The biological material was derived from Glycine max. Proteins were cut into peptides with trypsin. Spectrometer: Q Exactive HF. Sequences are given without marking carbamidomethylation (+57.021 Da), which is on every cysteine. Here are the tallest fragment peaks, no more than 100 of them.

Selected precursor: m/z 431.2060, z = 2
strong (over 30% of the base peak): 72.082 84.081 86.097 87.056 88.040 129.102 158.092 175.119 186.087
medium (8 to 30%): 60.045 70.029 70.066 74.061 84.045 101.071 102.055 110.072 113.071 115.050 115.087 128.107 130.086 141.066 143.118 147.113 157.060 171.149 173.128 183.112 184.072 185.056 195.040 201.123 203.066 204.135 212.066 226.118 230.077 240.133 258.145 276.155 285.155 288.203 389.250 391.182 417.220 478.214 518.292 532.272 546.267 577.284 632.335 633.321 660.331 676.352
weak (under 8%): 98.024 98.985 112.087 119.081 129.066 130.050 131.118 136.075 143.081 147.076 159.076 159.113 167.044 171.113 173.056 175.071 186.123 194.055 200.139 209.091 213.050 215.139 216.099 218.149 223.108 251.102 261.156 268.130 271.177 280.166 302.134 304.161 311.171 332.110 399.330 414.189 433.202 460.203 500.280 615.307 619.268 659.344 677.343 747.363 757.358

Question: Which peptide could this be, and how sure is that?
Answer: NNDETLR [99%]

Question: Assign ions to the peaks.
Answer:
86.097  imm L/I
158.092  y_1-NH3
88.040  imm D
175.119  y_1
87.056  a_1
389.250  y_3
288.203  y_2
518.292  y_4
102.055  imm E
84.045  imm E-H2O
74.061  imm T
212.066  b_2-NH3
633.321  y_5
500.280  y_4-H2O
112.087  imm R-NH3
747.363  y_6
615.307  y_5-H2O
271.177  y_2-NH3
Probable second peptide in the scan: NAVVSDEK, 2+, precursor 431.22. Ions: y_1 147.113, b_2 186.087, y_2 276.155, b_3 285.155, y_3 391.182, y_4 478.214, y_5 577.284, y_6 676.352